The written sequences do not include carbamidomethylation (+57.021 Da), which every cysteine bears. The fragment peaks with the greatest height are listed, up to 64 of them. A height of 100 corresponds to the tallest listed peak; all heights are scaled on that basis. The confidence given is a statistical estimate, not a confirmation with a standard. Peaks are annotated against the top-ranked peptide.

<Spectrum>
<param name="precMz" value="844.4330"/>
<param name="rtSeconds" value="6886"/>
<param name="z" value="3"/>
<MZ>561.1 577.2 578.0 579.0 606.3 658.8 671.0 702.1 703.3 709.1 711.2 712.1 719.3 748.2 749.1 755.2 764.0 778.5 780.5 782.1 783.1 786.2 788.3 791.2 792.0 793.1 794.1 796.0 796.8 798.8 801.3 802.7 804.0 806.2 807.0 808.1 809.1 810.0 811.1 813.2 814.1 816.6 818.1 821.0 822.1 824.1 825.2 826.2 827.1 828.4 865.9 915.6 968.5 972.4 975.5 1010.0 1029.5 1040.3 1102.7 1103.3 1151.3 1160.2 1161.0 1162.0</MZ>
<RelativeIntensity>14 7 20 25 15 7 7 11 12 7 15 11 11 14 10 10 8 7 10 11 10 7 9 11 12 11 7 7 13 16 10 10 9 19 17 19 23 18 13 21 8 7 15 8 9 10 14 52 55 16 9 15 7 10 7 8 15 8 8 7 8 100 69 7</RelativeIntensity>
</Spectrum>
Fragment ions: y6 (606.3), y7 (719.3), b7 (801.3), y15²⁺ (865.9), y16²⁺ (915.6), y19²⁺ (1102.7), y20²⁺ (1160.2)
Possible identities: {"VIDFNLVDYIEKFESISEAATK": "99%"}
Mods: none | Molecular formula: C116H179N25O38 | Monoisotopic mass: 2530.2843 Da | Mass error: -2.8 ppm | Backbone bonds with an ion: 6 of 21 | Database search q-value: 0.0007

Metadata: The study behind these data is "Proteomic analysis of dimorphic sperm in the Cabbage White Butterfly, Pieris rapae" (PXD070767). The sample comes from Pieris rapae rapae. Conditions of this sample: health: wild-caught adult male. Digest: trypsin. Fragmentation: CID; instrument: Orbitrap Fusion Lumos. The fragment scans are low resolution (about ±0.5 m/z).